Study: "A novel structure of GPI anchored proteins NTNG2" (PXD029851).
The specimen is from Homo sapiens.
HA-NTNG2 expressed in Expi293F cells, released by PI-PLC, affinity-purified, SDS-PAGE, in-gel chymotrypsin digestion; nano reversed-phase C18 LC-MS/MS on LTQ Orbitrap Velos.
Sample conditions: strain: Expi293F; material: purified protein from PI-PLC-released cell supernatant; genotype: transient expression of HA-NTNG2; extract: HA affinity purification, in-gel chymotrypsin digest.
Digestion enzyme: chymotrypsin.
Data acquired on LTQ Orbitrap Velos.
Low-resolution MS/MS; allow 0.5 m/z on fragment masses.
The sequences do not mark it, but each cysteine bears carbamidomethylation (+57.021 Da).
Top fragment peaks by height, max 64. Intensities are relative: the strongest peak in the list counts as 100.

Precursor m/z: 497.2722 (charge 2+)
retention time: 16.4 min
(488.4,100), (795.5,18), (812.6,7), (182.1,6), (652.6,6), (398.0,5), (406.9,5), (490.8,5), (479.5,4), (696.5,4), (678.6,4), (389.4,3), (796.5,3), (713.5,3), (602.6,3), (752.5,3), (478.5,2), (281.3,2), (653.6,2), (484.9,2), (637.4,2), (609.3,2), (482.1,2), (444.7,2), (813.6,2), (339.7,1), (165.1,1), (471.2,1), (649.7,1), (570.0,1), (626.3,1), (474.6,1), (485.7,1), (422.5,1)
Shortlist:
1) QLDRISVY, high
Calculated mass: 992.5291 Da; Error: +0.8 ppm; Protein's organism: Homo sapiens; Observed mass: 992.530 Da
Assignments:
(488.4,100) [precursor-H2O++], (795.5,18) [b(7)-NH3], (812.6,7) [b(7)], (182.1,6) [y(1)], (652.6,6) [?], (398.0,5) [?], (406.9,5) [b(7)++], (490.8,5) [?], (479.5,4) [?], (696.5,4) [b(6)-NH3], (678.6,4) [?], (389.4,3) [?], (796.5,3) [b(7)-NH3 isotope], (713.5,3) [b(6)], (602.6,3) [?], (752.5,3) [y(6)], (478.5,2) [?], (281.3,2) [y(2)], (653.6,2) [?], (484.9,2) [?], (637.4,2) [y(5)], (609.3,2) [?], (482.1,2) [?], (444.7,2) [?], (813.6,2) [b(7) isotope], (339.7,1) [?], (165.1,1) [?], (471.2,1) [?], (649.7,1) [?], (570.0,1) [?], (626.3,1) [?], (474.6,1) [?], (485.7,1) [?], (422.5,1) [?]